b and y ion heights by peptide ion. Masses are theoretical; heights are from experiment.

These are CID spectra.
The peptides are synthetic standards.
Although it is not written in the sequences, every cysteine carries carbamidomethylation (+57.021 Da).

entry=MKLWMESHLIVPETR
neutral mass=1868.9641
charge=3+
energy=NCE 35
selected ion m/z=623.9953
      m/z      相対強度        帰属
=============================
  805.922       100     y13^2
  502.262        46        y4
  749.380        44     y12^2
  714.414        33        y6
  601.330        32        y5
  276.167        20        y2
  797.910        19     b13^2
  522.244        14      b8^2
  526.298        12      y9^2
  827.499        12        y7
  260.143         9        b2
  635.328         9     b10^2
  373.227         8        b3
  656.340         8     y11^2
  819.389         6        b6
  869.969         6     y14^2
  559.306         4        b4
 1043.480         3        b8
  482.782         3      y8^2
  690.347         2        b5
  251.635         2      y4^2
 1368.717         2       b11
  964.557         2        y8
 1269.648         2       b10
  906.421         1        b7
 1051.589         1        y9
  301.169         1      y5^2
 1156.564         1        b9
  733.388         1     b12^2
 1180.632         1       y10
  405.209         1        y3
  414.253         1      y7^2
 1311.673         1       y11
  848.433         1     b14^2
  453.714         1      b7^2
  345.677         1      b5^2
  187.117         1      b3^2
  280.157         1      b4^2
  175.119         1        y1
  203.108         1      y3^2
 1497.752         1       y12
 1465.769         1       b12

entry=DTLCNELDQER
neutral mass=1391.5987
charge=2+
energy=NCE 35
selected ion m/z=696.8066
      m/z      相対強度        帰属
=============================
  588.769       100      y9^2
  547.247        96        y4
  903.417        79        y7
 1063.447        71        y8
  660.331        69        y5
  432.220        35        y3
  789.374        34        y6
  846.366        33        b7
  532.227        30      y8^2
  733.282        26        b6
  961.393        22        b8
 1218.494        22       b10
  304.162        21        y2
  490.197        20        b4
 1089.452        17        b9
  604.240         9        b5
 1176.531         9        y9
  330.166         7        b3
  639.293         7     y10^2
  217.082         2        b2
  452.212         1      y7^2
  395.190         1      y6^2

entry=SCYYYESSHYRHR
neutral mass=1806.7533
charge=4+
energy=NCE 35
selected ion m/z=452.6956
      m/z      相対強度        帰属
=============================
  536.258       100      y8^2
  617.789        89      y9^2
  471.736        89      y7^2
  574.197        48        b4
  574.248        48     y12^3
  248.070        26        b2
  412.195        20      y9^3
  428.220        19      y6^2
  466.550        16     y10^3
  411.133        14        b3
  737.260        12        b5
  699.321        10     y10^2
  314.827        10      y7^3
  545.221         9     b12^3
  175.119         5        y1
  384.704         5      y5^2
  357.841         4      y8^3
  316.175         4      y4^2
  866.303         2        b6
  285.816         1      y6^3
  468.279         1        y3
  768.401         1        y5
  312.178         1        y2
  589.216         1      b9^2
  256.805         1      y5^3
  211.119         1      y4^3
  499.535         1     b11^3
  631.342         1        y4
  156.765         1      y3^3
  748.799         1     b11^2
  855.433         1        y6
  817.328         1     b12^2
  953.335         1        b7
 1177.426         1        b9

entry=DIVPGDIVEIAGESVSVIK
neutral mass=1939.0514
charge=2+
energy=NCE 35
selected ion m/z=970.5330
      m/z      相対強度        帰属
=============================
  806.943       100     y16^2
  818.462        15        y8
 1122.604        10       b11
  889.499        10        y9
 1612.879        10       y16
 1131.626         5       y11
 1230.694         5       y12
 1051.567         4       b10
 1002.583         4       y10
  938.483         4        b9
  632.398         3        y6
  446.297         3        y4
  809.440         3        b8
 1308.668         3       b13
  761.440         3        y7
  710.372         2        b7
 1179.626         2       b12
 1343.778         2       y13
 1494.769         1       b15
  328.187         1        b3
 1793.953         1       b18
  545.366         1        y5
 1395.700         1       b14
  482.261         1        b5
  359.265         1        y3
 1581.801         1       b16
 1515.826         1       y15
  597.288         1        b6
 1680.869         1       b17
  445.253         1      y9^2
 1458.805         1       y14
  615.851         1     y12^2
  425.239         1        b4
  672.393         1     y13^2
  566.316         1     y11^2
  758.417         1     y15^2

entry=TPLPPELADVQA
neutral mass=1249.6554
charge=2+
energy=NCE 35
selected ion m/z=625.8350
      m/z      相対強度        帰属
=============================
 1033.556       100       b10
  934.488        90        b9
  819.461        45        b8
  748.424        30        b7
  616.330        29        y6
  503.246        24        y5
  635.340        22        b6
  218.114        19        y2
  312.192        13        b3
  939.478        13        y9
  432.209        10        y4
  317.182         5        y3
 1161.615         3       b11
  409.245         2        b4
  199.108         2        b2
  842.425         1        y8
  506.297         1        b5
 1052.562         1       y10
  745.373         1        y7

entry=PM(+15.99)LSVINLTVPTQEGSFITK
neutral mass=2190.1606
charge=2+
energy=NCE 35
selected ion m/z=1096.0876
      m/z      相対強度        帰属
=============================
 1107.568       100       y10
 1307.684        43       y12
 1206.636        29       y11
  917.501        27     y17^2
 1534.811        26       y14
 1420.768        18       y13
 1084.607        18       b10
 1010.515        17        y9
  884.491        16        b8
  909.468        14        y8
 1647.895        13       y15
  985.539        11        b9
  657.364        10        b6
  781.409         9        y7
  771.407         8        b7
 1410.766         8       b13
 1746.964         8       y16
  544.280         8        b5
  358.180         7        b3
  654.346         6     y12^2
  652.366         6        y6
 1181.660         6       b11
  824.451         6     y15^2
  595.345         5        y5
 1047.561         5     y19^2
 1282.708         5       b12
  445.212         4        b4
 1833.996         4       y17
 1944.015         3       b18
 1539.809         3       b14
 1947.080         3       y18
  554.288         2     y10^2
 1683.862         2       b16
 1596.830         2       b15
 1830.931         1       b17
  361.245         1        y3

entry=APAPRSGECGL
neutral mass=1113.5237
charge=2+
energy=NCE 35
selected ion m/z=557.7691
      m/z      相対強度        帰属
=============================
  522.251       100     y10^2
  875.404        84        y8
  946.441        34        y9
  492.222        32     b10^2
  463.711        31      b9^2
  766.384        30        b8
  473.724        29      y9^2
  535.218        21        y5
  349.154        20        y3
  240.134        18        b3
  438.206        17      y8^2
  169.097        10        b2
  478.197         9        y4
  926.415         8        b9
  493.288         7        b5
  622.250         4        y6
  189.123         4        y2
  778.351         4        y7
  983.436         3       b10
  637.342         3        b7
  580.320         3        b6
 1043.494         2       y10
  383.696         1      b8^2
  337.187         1        b4
  290.664         1      b6^2

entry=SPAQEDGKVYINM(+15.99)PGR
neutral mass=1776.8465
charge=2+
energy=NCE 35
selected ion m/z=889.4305
      m/z      相対強度        帰属
=============================
  866.419       100        y7
 1150.604        82       y10
  965.487        69        y8
  797.388        51     y14^2
  628.257        47        b6
  813.374        46        b8
  802.375        43     b15^2
  912.442        43        b9
  703.356        39        y6
 1188.589        33       b11
  845.914        29     y15^2
  761.870        28     y13^2
 1265.631        27       y11
 1075.505        25       b10
  590.271        25        y5
 1449.668        22       b13
 1394.673        19       y12
  329.193        15        y3
  685.279        15        b7
 1093.582        14        y9
  697.840        14     y12^2
  513.230        11        b5
  476.229         9        y4
 1522.732         9       y13
  384.188         8        b4
  575.805         7     y10^2
  725.338         7     b13^2
 1302.632         6       b12
  407.190         6      b8^2
  256.129         5        b3
  483.247         4      y8^2
 1546.721         3       b14
  547.295         3      y9^2
 1603.742         2       b15
  538.256         2     b10^2
  651.820         2     b12^2
  633.319         1     y11^2

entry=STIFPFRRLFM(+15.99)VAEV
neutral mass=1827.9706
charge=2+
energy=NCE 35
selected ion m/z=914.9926
      m/z      相対強度        帰属
=============================
  856.453       100     b14^2
  824.422        60        y7
  711.338        27        y6
  871.477        13     y14^2
  764.411        13     y12^2
  849.462        10        b7
  633.361         8     b10^2
  706.879         7     b11^2
  693.361         7        b6
  756.413         5     b12^2
 1005.563         5        b8
  820.953         5     y13^2
  690.876         4     y11^2
 1118.647         4        b9
  449.239         4        b4
  302.171         3        b3
  980.523         3        y8
  503.285         3      b8^2
 1511.819         2       b12
 1136.625         2        y9
  318.166         1        y3
  564.270         1        y5
 1283.693         1       y10
  417.234         1        y4
 1265.715         1       b10
  546.292         1        b5
 1380.746         1       y11
  490.765         1      y8^2

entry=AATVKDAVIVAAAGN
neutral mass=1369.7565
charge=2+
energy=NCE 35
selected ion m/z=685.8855
      m/z      相対強度        帰属
=============================
  555.830       100     b12^2
  591.348        75     b13^2
  968.578        75       b10
  869.509        50        b9
  619.859        42     b14^2
  520.311        40     b11^2
  403.194        37        y5
  502.262        34        y6
  756.425        30        b8
 1039.615        29       b11
  615.346        28        y7
 1110.652        23       b12
  484.792        13     b10^2
  657.357        10        b7
  332.156         9        y4
  261.119         9        y3
  343.198         9        b4
  650.367         8     y14^2
  614.848         6     y13^2
  586.320         5        b6
  714.414         5        y8
 1181.689         4       b13
 1028.573         2       y11
  564.325         2     y12^2
  471.293         2        b5
 1238.710         2       b14
  435.258         2      b9^2
  900.479         2       y10
  244.129         1        b3
  785.452         1        y9
 1127.642         1       y12
  329.182         1      b7^2

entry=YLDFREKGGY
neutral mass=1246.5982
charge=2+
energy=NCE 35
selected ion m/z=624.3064
      m/z      相対強度        帰属
=============================
  971.458       100        y8
  428.719        98      y7^2
  542.775        89      y9^2
  856.431        65        y7
  486.233        57      y8^2
  952.489        38        b7
  533.769        33      b9^2
  392.182        26        b3
  505.259        26      b8^2
  277.134        23      y5^2
  277.155        23        b2
  824.394        18        b6
  424.219        15        y4
  709.363        12        y6
  695.351         9        b5
 1084.542         9        y9
  553.262         7        y5
  476.748         7      b7^2
  296.124         6        y3
  182.081         5        y1
  239.103         4        y2
 1066.532         4        b9
 1009.510         3        b8
  539.250         2        b4
  355.185         1      y6^2
  348.179         1      b5^2

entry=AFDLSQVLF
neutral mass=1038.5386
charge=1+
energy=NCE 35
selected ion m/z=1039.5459
      m/z      相対強度        帰属
=============================
  874.467       100        b8
  761.383        73        b7
  662.314        26        b6
  506.297         3        y4
  447.224         2        b4
  821.440         2        y7
  334.140         2        b3
  534.256         2        b5
  593.329         2        y5
  706.413         1        y6
  968.509         1        y8
  378.239         1        y3

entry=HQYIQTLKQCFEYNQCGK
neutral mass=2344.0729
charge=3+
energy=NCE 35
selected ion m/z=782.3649
      m/z      相対強度        帰属
=============================
 1040.485       100     y16^2
 1104.514        42     y17^2
  731.316        28     y11^2
  771.378        26        b6
  958.953        23     y15^2
  884.462        22        b7
  769.330        18        y6
 1045.441        18        y8
  898.372        16        y7
 1205.471        16        y9
  670.331        14        b5
  606.266        13        y5
  266.125        13        b2
  838.382        13     y13^2
 1333.530        12       y10
  902.411        10     y14^2
 1012.557         9        b8
  492.223         9        y4
  542.272         8        b4
  927.436         8     b14^2
  364.165         8        y3
  667.269         8     y10^2
  650.827         7     b10^2
  870.414         7     b13^2
  429.188         7        b3
  991.465         6     b15^2
  603.239         4      y9^2
 1461.625         4       y11
  523.224         4      y8^2
 1071.480         3     b16^2
  385.169         2      y6^2
  386.193         2      b6^2
  787.858         2     y12^2
 1140.616         2        b9
  335.669         1      b5^2
 1447.715         1       b11
 1574.709         1       y12
  788.882         1     b12^2
  246.615         1      y4^2
 1576.758         1       b12
 1300.647         1       b10
 1739.821         1       b13
 1675.757         1       y13

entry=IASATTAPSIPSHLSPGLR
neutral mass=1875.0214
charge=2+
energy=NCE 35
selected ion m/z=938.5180
      m/z      相対強度        帰属
=============================
 1260.706       100       y12
  963.537        71        y9
 1331.743        15       y13
  529.309        11        y5
 1434.759         9       b15
  442.277         9        y4
 1347.727         7       b14
  846.457         7     y17^2
 1432.791         6       y14
  616.330         6        b7
  630.857         6     y12^2
  767.423         5     y15^2
  642.393         4        y6
 1076.621         4       y10
  913.499         4       b10
 1163.653         4       y11
  666.375         3     y13^2
  779.452         2        y7
  802.941         2     y16^2
 1234.643         2       b13
  716.899         2     y14^2
  482.272         2      y9^2
  545.293         2        b6
 1701.917         2       b18
  866.484         2        y8
 1533.838         2       y15
  851.462         1     b18^2
  343.198         1        b4
  444.245         1        b5
  582.330         1     y11^2
  881.976         1     y18^2
  717.883         1     b15^2
  800.415         1        b9
  766.409         1     b16^2
  345.224         1        y3
  713.383         1        b8
 1097.584         1       b12
 1604.875         1       y16
 1010.552         1       b11
  674.367         1     b14^2
  288.203         1        y2
  272.160         1        b3
 1691.907         1       y17
 1588.833         1       b17
 1531.812         1       b16